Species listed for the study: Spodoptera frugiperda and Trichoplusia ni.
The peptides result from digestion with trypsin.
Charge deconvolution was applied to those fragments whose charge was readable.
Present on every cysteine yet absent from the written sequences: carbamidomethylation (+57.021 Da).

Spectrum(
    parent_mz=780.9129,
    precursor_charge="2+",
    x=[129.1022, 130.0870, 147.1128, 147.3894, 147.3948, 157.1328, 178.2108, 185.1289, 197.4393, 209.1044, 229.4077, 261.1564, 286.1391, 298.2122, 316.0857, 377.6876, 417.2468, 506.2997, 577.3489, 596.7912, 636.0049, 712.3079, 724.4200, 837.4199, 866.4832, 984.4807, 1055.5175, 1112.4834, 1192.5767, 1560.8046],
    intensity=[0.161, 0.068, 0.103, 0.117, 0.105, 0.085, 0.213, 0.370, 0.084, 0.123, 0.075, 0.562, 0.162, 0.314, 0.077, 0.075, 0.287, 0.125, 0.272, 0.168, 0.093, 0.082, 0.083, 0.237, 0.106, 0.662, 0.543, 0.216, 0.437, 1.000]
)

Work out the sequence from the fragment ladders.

The neutral mass calculated from the precursor m/z 780.9129 and charge 2+ is 1559.811 Da.

In the y series, reading runs from the C-terminus and begins at water plus a proton (19.018):
y1 147.1128: +128.0950 = K
y 261.1564: +114.0436 = a gap consistent with N, or G + G
y 417.2468: +156.0904 = maybe R, or G + V; order not shown
y 837.4199: +420.1731 = an unresolved gap
y 984.4807: +147.0608 = F
y 1055.5175: +71.0368 = A
y 1192.5767: +137.0592 = H
Last y ion to MH+: 368.24 = an unresolved gap

We read the b series from the N-terminus, starting from a proton (1.007):
b2 185.1289: +184.1216 = maybe A + L/I; order not shown
b3 298.2122: +113.0833 = L/I
b 577.3489: +279.1367 = an unresolved gap
b 724.4200: +147.0711 = F
b 866.4832: +142.0632 = a gap consistent with A + A

Across the two ladders, b 298.2122 to the complement of y 1192.5767: 71.04 = A
Across the two ladders, b 866.4832 to the complement of y 417.2468: 278.10 = maybe D + Y, or F + M, or M + M(+15.99); order not shown

That gives [184.1216]LAHAF[142.0632][278.10][156.0904][114.0436]K; these steps do not settle the rest. Mass does not tell L from I, so L stands for either.

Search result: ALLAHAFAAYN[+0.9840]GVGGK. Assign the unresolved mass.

184.1216 = AL (calculated 184.121)
142.0632 = AA (calculated 142.074)
278.10 = YN[+0.9840] (calculated 278.090)
156.0904 = GV (calculated 156.090)
114.0436 = GG (calculated 114.043)
Peptide mass: 1559.810 Da (calculated).

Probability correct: 0.98
Fragment annotation: 984.4807 [y10]; 261.1564 [y3]; 1055.5175 [y11]; 1192.5767 [y12]; 185.1289 [b2]; 298.2122 [b3]; 417.2468 [y5]; 577.3489 [b6]; 837.4199 [y9]; 596.7912 [y12 2+]; 129.1022 [y1-H2O]; 209.1044 [int AH]; 866.4832 [b9]; 147.1128 [y1]; 157.1328 [a2]; 724.4200 [b7]; 130.0870 [y1-NH3]